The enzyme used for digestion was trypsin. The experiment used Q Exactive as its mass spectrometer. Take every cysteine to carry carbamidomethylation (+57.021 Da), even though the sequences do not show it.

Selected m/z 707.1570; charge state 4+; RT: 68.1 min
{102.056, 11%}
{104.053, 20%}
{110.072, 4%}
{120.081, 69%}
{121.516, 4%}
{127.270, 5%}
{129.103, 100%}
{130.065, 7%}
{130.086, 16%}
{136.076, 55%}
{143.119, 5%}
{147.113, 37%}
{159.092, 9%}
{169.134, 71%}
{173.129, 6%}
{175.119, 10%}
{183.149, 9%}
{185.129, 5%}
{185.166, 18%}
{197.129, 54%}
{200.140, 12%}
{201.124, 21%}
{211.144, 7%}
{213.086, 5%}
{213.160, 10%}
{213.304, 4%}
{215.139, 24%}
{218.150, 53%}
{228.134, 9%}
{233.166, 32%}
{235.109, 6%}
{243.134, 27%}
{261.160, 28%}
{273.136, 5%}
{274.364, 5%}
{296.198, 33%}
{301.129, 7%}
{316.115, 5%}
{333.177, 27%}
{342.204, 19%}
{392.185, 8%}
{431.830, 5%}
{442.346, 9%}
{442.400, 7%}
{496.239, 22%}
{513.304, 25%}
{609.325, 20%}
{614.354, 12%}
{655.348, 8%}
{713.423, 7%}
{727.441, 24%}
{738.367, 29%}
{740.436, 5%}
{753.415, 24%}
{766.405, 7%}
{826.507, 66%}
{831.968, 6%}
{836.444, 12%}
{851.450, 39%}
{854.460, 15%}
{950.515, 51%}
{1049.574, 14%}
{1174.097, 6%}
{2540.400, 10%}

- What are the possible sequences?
  ISIKGDLVPLKADEVTPVVIEIYDAK (confidence 0.99)

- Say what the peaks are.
  Imm-E	102.056
y1-H2O	129.103
y1-NH3	130.086
Imm-Y	136.076
y1	147.113
internal VP-CO	169.134
a2	173.129
internal PL-CO	183.149
internal LV-CO	185.166
internal VP	197.129
y2-H2O	200.140
b2	201.124
internal PL	211.144
internal LV	213.160
internal IE-CO	215.139
y2	218.150
internal IE	243.134
b3-H2O	296.198
internal ADE	316.115
y3	333.177
internal VIE	342.204
internal IYD	392.185
y4	496.239
y5	609.325
b6	614.354
b7	727.441
y6	738.367
b14(2+)	740.436
b8	826.507
b16-NH3(2+)	831.968
y7	851.450
y8	950.515
y9	1049.574

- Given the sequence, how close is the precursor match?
  The mass error is +5.3 ppm, as the calculated m/z is 707.1532.